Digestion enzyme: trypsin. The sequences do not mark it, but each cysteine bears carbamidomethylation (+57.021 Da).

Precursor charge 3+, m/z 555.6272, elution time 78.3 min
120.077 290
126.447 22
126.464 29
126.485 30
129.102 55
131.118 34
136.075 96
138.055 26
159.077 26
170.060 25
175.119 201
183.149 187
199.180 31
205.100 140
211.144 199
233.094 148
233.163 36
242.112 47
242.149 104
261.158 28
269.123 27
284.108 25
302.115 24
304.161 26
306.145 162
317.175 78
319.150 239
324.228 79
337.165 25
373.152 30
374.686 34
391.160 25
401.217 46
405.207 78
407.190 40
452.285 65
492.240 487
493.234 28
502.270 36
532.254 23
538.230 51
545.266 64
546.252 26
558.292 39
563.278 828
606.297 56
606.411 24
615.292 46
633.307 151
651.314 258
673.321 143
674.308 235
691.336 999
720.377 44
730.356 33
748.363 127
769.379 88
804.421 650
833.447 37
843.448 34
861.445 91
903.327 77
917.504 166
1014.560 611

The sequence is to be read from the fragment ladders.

The precursor sits at m/z 555.6272 with charge 3+, so the neutral mass is 1663.860 Da.

Reading from the C-terminal end, the y series starts at water plus a proton (19.018):
y1 175.119: +156.101 = R
y2 304.161: +129.042 = E
y3 405.207: +101.046 = T
y4 492.240: +87.033 = S
y5 563.278: +71.038 = A
y6 691.336: +128.058 = Q
y7 804.421: +113.085 = L/I
y8 917.504: +113.083 = L/I
y9 1014.560: +97.056 = P
Gap between the last y ion and the whole peptide (MH+): 650.31 = a gap of unknown composition

b series read N-terminus first; origin at a proton (1.007):
b2 233.094: +232.087 = a gap (could be M + T, in either order)
b4 391.160: +158.066 = a gap (could be A + S, or G + T, in either order)
b5 538.230: +147.070 = F
b6 651.314: +113.084 = L/I
b7 748.363: +97.049 = P
b8 861.445: +113.082 = L/I

These singly charged ions give only part of the sequence: [232.087][158.066]FLPLLQASTER. L stands for leucine or isoleucine, which have the same mass.

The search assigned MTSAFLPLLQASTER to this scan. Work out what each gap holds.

The gap of 232.087 is MT, calculated 232.088.
The gap of 158.066 is SA, calculated 158.069.
Its calculated mass is 1663.860 Da, and the precursor gives 1663.860.

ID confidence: near certain
Ions assigned:
int(SA) 159.077
y1 175.119
int(LP-CO) 183.149
a2 205.100
int(LP) 211.144
b2 233.094
int(FL-CO) 233.163
int(LQ) 242.149
int(FL) 261.158
b3-H2O 302.115
y2 304.161
int(SAF) 306.145
int(LPL) 324.228
y6-H2O 2+ 337.165
b4-H2O 373.152
b4 391.160
y3 405.207
int(TSAF) 407.190
int(PLLQ) 452.285
y4 492.240
b5 538.230
y5-H2O 545.266
y5-NH3 546.252
y5 563.278
b6-H2O 633.307
b6 651.314
y6-H2O 673.321
y6-NH3 674.308
y6 691.336
a7 720.377
b7-H2O 730.356
b7 748.363
y7 804.421
b8-H2O 843.448
b8 861.445
y8 917.504
y9 1014.560